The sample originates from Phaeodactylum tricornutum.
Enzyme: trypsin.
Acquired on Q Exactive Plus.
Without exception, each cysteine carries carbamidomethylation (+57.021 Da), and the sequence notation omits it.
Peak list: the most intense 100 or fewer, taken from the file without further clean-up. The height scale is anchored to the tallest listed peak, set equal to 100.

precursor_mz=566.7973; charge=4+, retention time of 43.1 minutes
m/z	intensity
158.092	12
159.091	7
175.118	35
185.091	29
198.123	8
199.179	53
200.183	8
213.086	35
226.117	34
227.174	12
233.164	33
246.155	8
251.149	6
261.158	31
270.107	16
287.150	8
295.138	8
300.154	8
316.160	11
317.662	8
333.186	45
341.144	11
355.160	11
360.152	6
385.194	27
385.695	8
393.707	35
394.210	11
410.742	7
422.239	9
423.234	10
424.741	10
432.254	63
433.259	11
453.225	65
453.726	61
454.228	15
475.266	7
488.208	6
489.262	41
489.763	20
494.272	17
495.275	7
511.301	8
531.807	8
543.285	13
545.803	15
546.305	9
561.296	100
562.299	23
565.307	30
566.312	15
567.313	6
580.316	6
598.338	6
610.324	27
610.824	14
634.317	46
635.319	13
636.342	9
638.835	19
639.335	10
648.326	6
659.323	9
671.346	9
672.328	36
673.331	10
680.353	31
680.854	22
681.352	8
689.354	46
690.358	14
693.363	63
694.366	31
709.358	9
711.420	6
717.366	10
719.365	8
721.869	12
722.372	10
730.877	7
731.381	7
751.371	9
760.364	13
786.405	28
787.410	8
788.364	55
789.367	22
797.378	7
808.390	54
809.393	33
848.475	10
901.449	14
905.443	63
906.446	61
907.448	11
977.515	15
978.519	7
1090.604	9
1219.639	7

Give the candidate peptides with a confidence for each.
IFLHSLHELEGTTPQEVSAR
Certainty: 99%

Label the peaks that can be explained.
| m/z | ion |
|---|---|
| 158.092 | y_1-NH3 |
| 175.118 | y_1 |
| 198.123 | internal-PQ-CO |
| 226.117 | internal-PQ |
| 233.164 | a_2 |
| 246.155 | y_2 |
| 251.149 | internal-LH |
| 261.158 | b_2 |
| 300.154 | internal-LEG |
| 316.160 | y_3-NH3 |
| 333.186 | y_3 |
| 355.160 | internal-PQE |
| 385.194 | y_7-NH3 2+ |
| 385.695 | y_7-NH3 2+ M+1 |
| 393.707 | y_7 2+ |
| 394.210 | y_7 2+ M+1 |
| 424.741 | b_7 2+ |
| 432.254 | y_4 |
| 433.259 | y_4 M+1 |
| 454.228 | internal-PQEV |
| 489.262 | b_8 2+ |
| 489.763 | b_8 2+ M+1 |
| 511.301 | b_4 |
| 543.285 | y_5-H2O |
| 545.803 | b_9 2+ |
| 546.305 | b_9 2+ M+1 |
| 561.296 | y_5 |
| 562.299 | y_5 M+1 |
| 580.316 | b_5-H2O |
| 598.338 | b_5 |
| 610.324 | b_10 2+ |
| 610.824 | b_10 2+ M+1 |
| 638.835 | b_11 2+ |
| 639.335 | b_11 2+ M+1 |
| 671.346 | y_6-H2O |
| 672.328 | y_6-NH3 |
| 673.331 | y_6-NH3 M+1 |
| 680.353 | b_12-H2O 2+ |
| 680.854 | b_12-H2O 2+ M+1 |
| 681.352 | b_12-H2O 2+ M+2 |
| 689.354 | y_6 |
| 690.358 | y_6 M+1 |
| 711.420 | b_6 |
| 730.877 | b_13-H2O 2+ |
| 731.381 | b_13-H2O 2+ M+1 |
| 786.405 | y_7 |
| 787.410 | y_7 M+1 |
| 848.475 | b_7 |
| 977.515 | b_8 |
| 978.519 | b_8 M+1 |
| 1090.604 | b_9 |
| 1219.639 | b_10 |
Probably co-isolated: LIPDGAAAFTR (2+), giving b_2 227.174, y_3 423.234, y_4 494.272, y_5 565.307, b_6 567.313, y_6 636.342, y_7 693.363, y_8 808.390, y_9 905.443